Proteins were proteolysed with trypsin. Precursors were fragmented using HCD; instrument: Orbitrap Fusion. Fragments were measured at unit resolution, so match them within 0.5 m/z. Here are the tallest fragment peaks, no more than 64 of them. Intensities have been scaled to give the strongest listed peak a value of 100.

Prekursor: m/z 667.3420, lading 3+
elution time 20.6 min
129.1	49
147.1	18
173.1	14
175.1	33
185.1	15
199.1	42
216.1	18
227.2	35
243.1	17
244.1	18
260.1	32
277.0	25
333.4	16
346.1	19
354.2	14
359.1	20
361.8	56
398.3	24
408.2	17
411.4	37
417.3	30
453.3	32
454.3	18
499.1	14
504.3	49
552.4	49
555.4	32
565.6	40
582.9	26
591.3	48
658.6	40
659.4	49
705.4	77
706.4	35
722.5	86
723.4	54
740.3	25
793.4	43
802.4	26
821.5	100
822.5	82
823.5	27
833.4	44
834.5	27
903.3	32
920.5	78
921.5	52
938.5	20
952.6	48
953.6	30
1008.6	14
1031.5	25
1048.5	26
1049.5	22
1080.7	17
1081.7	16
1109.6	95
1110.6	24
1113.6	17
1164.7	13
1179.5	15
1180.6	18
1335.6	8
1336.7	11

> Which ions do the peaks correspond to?
- y1 +R, 175.1
- y3 +GN, 346.1
- y4 +A, 417.3
- y5 +S, 504.3
- y6 +S, 591.3
- y7 +N, 705.4
- y8 +Q, 833.4
- y9 +S, 920.5
- y10 +Q, 1048.5
- y11 +M, 1179.5
- y13 +GV, 1335.6
- b4, 453.3
- b4(2+), 227.2
- b5 +V, 552.4
- b5(2+), 277.0
- b6(2+) +I, 333.4
- b7 +G, 722.5
- b7(2+), 361.8
- b8 +V, 821.5
- b8(2+), 411.4
- b9 +M, 952.6
- b10 +Q, 1080.7
- y10-NH3, 1031.5
- a1, 129.1
- y7 iso1, 706.4
- y8 iso1, 834.5
- y9 iso1, 921.5
- b9 iso1, 953.6
- y10 iso1, 1049.5

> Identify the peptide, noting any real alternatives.
- RAPQVIGVMQSQNSSAGNR (firm, 99%)

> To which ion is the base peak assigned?
m/z: 821.5 | Ion: b8 | Description: the first 8 residues (RAPQVIGV), charge 1+